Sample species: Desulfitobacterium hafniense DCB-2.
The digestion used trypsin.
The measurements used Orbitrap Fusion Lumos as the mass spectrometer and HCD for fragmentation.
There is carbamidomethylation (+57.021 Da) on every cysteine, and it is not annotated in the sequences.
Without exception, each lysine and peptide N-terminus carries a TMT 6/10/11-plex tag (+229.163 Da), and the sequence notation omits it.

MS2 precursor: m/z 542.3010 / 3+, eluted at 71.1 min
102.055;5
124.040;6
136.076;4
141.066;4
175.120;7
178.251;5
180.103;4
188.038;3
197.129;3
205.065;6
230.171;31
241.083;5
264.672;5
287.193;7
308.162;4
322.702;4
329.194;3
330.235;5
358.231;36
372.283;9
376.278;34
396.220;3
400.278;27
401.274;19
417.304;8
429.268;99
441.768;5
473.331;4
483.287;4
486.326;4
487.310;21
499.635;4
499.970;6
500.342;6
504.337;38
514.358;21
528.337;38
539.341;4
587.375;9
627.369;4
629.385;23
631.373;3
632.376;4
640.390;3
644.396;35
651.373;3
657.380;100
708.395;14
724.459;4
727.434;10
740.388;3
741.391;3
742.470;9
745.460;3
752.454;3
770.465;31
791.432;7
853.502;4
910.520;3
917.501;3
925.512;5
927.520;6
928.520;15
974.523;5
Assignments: [(376.278, "y(1) +K"), (504.337, "y(2) +Q"), (651.373, "y(3) +M(+15.99)"), (708.395, "y(4) +G"), (287.193, "b(1) +G"), (400.278, "b(2) +I"), (528.337, "b(3) +Q"), (657.380, "b(4) +E"), (770.465, "b(5) +L"), (917.501, "b(6) +M(+15.99)"), (974.523, "b(7) +G"), (486.326, "y(2)-H2O"), (487.310, "y(2)-NH3"), (587.375, "y(3)-CH4SO"), (644.396, "y(4)-CH4SO"), (791.432, "y(5)-CH4SO"), (752.454, "b(5)-H2O"), (853.502, "b(6)-CH4SO"), (910.520, "b(7)-CH4SO"), (372.283, "a(2)"), (500.342, "a(3)"), (629.385, "a(4)"), (742.470, "a(5)"), (205.065, "int. M(+15.99)G"), (102.055, "immonium E"), (230.171, "cleaved tag")]
Putative peptide: GIQELM(+15.99)GM(+15.99)QK
Confidence: almost certain, 99%
Chemical formula: C63[13C]8H123N15[15N]2O21S2
Calculated monoisotopic mass: 1623.8730 Da
Error: +5.0 ppm
Share of listed intensity explained: 58%
Backbone bonds with an ion: 9 of 9
Source protein: Ribonuclease PH (rph, B8FVJ2)
Protein positions: 225-234
Organism: Desulfitobacterium hafniense
Observed mass: 1623.881 Da
Order taken from the database: none